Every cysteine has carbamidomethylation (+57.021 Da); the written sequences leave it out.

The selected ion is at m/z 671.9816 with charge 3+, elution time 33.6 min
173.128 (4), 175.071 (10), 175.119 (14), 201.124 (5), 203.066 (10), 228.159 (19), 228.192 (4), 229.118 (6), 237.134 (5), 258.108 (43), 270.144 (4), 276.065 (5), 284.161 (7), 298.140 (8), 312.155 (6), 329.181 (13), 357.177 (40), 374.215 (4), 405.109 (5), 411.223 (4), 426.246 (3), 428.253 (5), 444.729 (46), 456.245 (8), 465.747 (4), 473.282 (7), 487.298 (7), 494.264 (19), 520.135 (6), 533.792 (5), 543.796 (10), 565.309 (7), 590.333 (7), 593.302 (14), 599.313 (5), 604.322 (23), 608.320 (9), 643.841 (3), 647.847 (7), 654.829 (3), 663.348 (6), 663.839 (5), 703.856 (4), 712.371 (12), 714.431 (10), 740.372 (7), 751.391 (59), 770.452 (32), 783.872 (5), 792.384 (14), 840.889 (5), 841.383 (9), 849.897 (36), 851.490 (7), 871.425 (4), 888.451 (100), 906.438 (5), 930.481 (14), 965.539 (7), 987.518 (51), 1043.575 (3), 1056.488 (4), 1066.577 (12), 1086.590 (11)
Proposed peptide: DSIDCEDITNHNILQAR - 0.99
Molecular formula: C81H132N26O32S
Calculated mass: 2012.9222 Da
Mass error: +0.4 ppm
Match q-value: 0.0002
From protein: Zona pellucida binding protein 2 (ZPBP2, F6XUY7)
Protein positions: 237-253
Residues the ladder does not order: D1-S2, T9-N10, N12-I13, Q15-A16
Explained peaks:
849.897	y14^2
175.119	y1
792.384	y13^2
329.181	ITN internal
1066.577	y9
712.371	y12^2
203.066	b2
175.071	a2
714.431	y6
841.383	y14-NH3^2
298.140	b3-H2O
487.298	y4
851.490	y7
647.847	y11^2
590.333	y10^2
520.135	DCED internal
783.872	y13-NH3^2
533.792	y9^2
405.109	DCE internal
840.889	y14-H2O^2
906.438	y15^2
374.215	y3
703.856	y12-NH3^2
426.246	y7^2
Likely also present: GAEVVHFMNALR [z=2] - b3 258.108, b4 357.177, b5 456.245, y4 473.282, b6 593.302, y5 604.322, b7 740.372, y6 751.391, y7 888.451, y8 987.518, b10 1056.488, y9 1086.590

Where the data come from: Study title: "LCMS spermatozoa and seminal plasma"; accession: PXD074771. Biological source: Equus caballus. Proteins were subjected to digestion with trypsin. The peptide ions were fragmented by HCD; the mass spectrometer was Q Exactive HF.